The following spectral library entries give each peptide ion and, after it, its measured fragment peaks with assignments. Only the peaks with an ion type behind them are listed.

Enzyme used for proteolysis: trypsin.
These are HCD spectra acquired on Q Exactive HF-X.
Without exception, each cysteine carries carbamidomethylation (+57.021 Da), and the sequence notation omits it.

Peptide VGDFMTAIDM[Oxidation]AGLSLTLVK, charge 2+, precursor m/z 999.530
x=1163.653 y=1000 y11+ | x=460.318 y=614 y4+ | x=1448.816 y=583 y14+ | x=272.129 y=563 b3+ | x=660.432 y=524 y6+ | x=391.204 y=501 a4+ | x=1347.777 y=493 y13+ | x=722.327 y=485 b7+ | x=830.547 y=479 y8+ | x=1099.653 y=467 y11-CH4SO+
x=1276.732 y=465 y12+ | x=147.115 y=349 y1+ | x=419.199 y=314 b4+ | x=246.184 y=289 y2+ | x=359.271 y=280 y3+ | x=120.083 y=266 F immonium | x=451.171 y=258 internal GDFM | x=704.320 y=253 b7-H2O+ | x=1212.740 y=253 y12-CH4SO+ | x=1048.621 y=253 y10+
x=835.406 y=216 b8+ | x=1384.829 y=180 y14-CH4SO+ | x=279.120 y=179 internal FM | x=633.281 y=167 b6-H2O+ | x=320.130 y=158 internal GDF | x=1430.807 y=155 y14-H2O+ | x=990.526 y=149 p-H2O++ | x=550.243 y=137 b5+
Reliability: confident

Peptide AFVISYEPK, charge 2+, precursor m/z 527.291
x=120.083 y=1000 F immonium | x=191.121 y=972 a2+ | x=219.116 y=856 b2+ | x=136.078 y=822 Y immonium | x=244.169 y=794 y2+ | x=736.398 y=511 y6+ | x=623.312 y=453 y5+ | x=835.468 y=367 y7+ | x=129.104 y=353 y1-H2O+ | x=147.115 y=223 y1+
x=185.168 y=212 internal VI-CO | x=318.187 y=181 b3+ | x=355.202 y=137 y3-H2O+ | x=130.089 y=105 y1-NH3+ | x=226.158 y=101 y2-H2O+ | x=102.057 y=94 E immonium | x=213.163 y=88 internal VI | x=536.280 y=79 y4+ | x=380.151 y=56 internal SYE
Reliability: confident

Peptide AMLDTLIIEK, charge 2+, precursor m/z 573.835
x=175.093 y=1000 a2+ | x=203.088 y=660 b2+ | x=944.579 y=647 y8+ | x=831.494 y=490 y7+ | x=389.245 y=261 y3+ | x=716.466 y=251 y6+ | x=229.122 y=223 internal LD | x=443.257 y=217 internal LDTL | x=201.126 y=164 internal LD-CO | x=502.331 y=146 y4+
x=330.171 y=142 internal LDT | x=147.115 y=129 y1+ | x=217.140 y=129 internal ML-CO | x=276.160 y=111 y2+ | x=615.415 y=104 y5+ | x=258.148 y=78 y2-H2O+ | x=312.159 y=71 internal LDT-H2O | x=813.482 y=67 y7-H2O+ | x=104.055 y=64 M immonium | x=129.104 y=62 y1-H2O+
x=328.227 y=57 internal TLI | x=130.088 y=45 y1-NH3+ | x=926.572 y=43 y8-H2O+ | x=245.135 y=41 internal ML | x=215.142 y=41 internal TL | x=227.178 y=41 internal LI | x=187.147 y=39 internal TL-CO | x=316.170 y=34 b3+ | x=463.788 y=32 y8-H2O++
Reliability: confident